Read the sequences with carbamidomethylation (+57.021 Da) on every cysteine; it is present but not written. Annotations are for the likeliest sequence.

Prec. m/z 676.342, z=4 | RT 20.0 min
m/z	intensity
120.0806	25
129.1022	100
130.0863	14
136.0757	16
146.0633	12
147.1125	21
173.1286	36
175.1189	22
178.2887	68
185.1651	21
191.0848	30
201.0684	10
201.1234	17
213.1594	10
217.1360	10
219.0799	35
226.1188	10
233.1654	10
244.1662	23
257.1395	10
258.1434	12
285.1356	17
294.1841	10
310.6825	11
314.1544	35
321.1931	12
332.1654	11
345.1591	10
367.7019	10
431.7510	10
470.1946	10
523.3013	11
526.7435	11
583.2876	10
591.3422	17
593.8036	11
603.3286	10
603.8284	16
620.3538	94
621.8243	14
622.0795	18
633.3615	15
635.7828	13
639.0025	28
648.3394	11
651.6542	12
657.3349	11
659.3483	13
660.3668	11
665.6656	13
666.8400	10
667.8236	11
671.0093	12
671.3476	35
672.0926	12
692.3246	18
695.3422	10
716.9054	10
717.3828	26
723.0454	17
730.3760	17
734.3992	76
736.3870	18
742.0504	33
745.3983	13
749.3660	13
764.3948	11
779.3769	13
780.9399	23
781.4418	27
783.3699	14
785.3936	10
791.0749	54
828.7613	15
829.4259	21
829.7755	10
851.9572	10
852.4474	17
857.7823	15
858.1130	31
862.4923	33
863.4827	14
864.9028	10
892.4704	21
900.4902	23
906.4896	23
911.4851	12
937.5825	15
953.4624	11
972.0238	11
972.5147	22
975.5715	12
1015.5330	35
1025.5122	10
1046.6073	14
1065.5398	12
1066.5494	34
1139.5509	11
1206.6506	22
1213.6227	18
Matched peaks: 175.1189 y1; 523.3013 y4; 620.3538 y5; 310.6825 y5^2; 734.3992 y6; 367.7019 y6^2; 862.4923 y7; 431.7510 y7^2; 975.5715 y8; 1046.6073 y9; 1206.6506 y10; 603.8284 y10^2; 660.3668 y11^2; 716.9054 y12^2; 780.9399 y14^2; 906.4896 y17^2; 972.0238 y18^2; 648.3394 y18^3; 1015.5330 y19^2; 723.0454 y20^3; 742.0504 y21^3; 791.0749 y22^3; 828.7613 y23^3; 621.8243 y23^4; 857.7823 y24^3; 219.0799 b2; 332.1654 b3; 635.7828 b13^2; 692.3246 b14^2; 603.3286 y5-17; 201.0684 b2-18; 314.1544 b3-18; 191.0848 a2; 672.0926 precursor-17^4; 173.1286 int. SI-28; 201.1234 int. SI; 345.1591 int. ICA; 120.0806 imm F; 136.0757 imm Y; 622.0795 y23^4 iso1; 781.4418 y14^2 iso1; 858.1130 y24^3 iso1
Possible sequences: {"MSIFGHSMGGHGALICALKNPGKYR": "99%"}
Mods: only the fixed ones
Chemical formula: C118H188N36O31S3
Monoisotopic mass: 2701.3403 Da
Bonds covered: 19 of 24
Observed mass: 2701.339 Da
Order taken from the database: G9-H11, G12-A13, G22-Y24

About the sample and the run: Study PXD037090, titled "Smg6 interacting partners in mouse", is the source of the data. The sample analysed here came from Mus musculus. Sample details: material: chromatoid body from testis; genotype: Smg6 germ-cell conditional knockout (Ngn3-Cre); extract: DDX4 immunoprecipitation (chromatoid body isolation). Protease for the digest: trypsin. MS2 spectra: HCD, acquired on LTQ Orbitrap Elite.